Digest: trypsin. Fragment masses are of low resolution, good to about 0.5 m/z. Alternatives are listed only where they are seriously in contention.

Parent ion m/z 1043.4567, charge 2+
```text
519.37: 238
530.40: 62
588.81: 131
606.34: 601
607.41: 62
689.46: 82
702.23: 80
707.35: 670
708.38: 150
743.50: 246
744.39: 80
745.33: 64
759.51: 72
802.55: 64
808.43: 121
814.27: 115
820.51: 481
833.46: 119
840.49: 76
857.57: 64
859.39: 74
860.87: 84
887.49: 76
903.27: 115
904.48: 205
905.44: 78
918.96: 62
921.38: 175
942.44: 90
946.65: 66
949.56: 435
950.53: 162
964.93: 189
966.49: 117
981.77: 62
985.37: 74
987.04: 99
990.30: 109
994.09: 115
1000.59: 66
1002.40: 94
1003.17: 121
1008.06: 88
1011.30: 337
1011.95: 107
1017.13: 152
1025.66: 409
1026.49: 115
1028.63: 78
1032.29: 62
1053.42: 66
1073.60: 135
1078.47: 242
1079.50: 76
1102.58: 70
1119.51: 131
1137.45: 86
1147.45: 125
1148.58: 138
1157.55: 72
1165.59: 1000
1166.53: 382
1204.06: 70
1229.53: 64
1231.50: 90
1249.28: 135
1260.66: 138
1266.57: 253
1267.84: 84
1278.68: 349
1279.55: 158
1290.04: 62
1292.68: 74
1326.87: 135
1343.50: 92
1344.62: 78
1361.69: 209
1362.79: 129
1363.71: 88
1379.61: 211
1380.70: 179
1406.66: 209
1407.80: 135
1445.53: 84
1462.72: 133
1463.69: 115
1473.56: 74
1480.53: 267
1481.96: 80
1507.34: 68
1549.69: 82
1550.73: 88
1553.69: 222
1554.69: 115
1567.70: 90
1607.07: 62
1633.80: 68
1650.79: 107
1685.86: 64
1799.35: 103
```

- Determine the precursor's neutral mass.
  It comes to 2084.899 Da, via (m/z − 1.00728) × 2.

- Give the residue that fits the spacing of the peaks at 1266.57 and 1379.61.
  Gap 113.04: leucine or isoleucine (L/I), residue mass 113.08.

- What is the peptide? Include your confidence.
  ASENMM[Oxidation]QLSEELTSTENR, probable, 90%; else ASENM[Oxidation]MQLSEELTSTENR, unlikely, 5%
The peaks do not settle the modification site.

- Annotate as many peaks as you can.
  {"1165.59": "y10+", "707.35": "y6+", "606.34": "y5+", "820.51": "y7+", "949.56": "y8+", "1166.53": "y10+ iso1", "1278.68": "y11+", "1480.53": "b13+", "1266.57": "b11+", "1078.47": "y9+", "519.37": "y4+", "1553.69": "y13+", "1379.61": "b12+", "1361.69": "b12-H2O+", "1406.66": "y12+", "904.48": "b8-NH3+", "1380.70": "b12+ iso1", "921.38": "b8+", "950.53": "y8+ iso1", "1279.55": "y11+ iso1", "708.38": "y6+ iso1", "1148.58": "y10-NH3+", "1260.66": "y11-H2O+", "1407.80": "y12+ iso1", "1462.72": "b13-H2O+", "1119.51": "b10-H2O+", "1362.79": "b12-H2O+ iso1", "808.43": "b7+", "1463.69": "b13-H2O+ iso1", "1554.69": "y13+ iso1", "1650.79": "b15-H2O+", "1567.70": "b14+", "1008.06": "y17++", "1550.73": "b14-NH3+", "1137.45": "b10+", "1549.69": "b14-H2O+", "905.44": "b8-NH3+ iso1", "1079.50": "y9+ iso1", "802.55": "y7-H2O+", "607.41": "y5+ iso1"}

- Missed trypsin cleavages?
  It has none.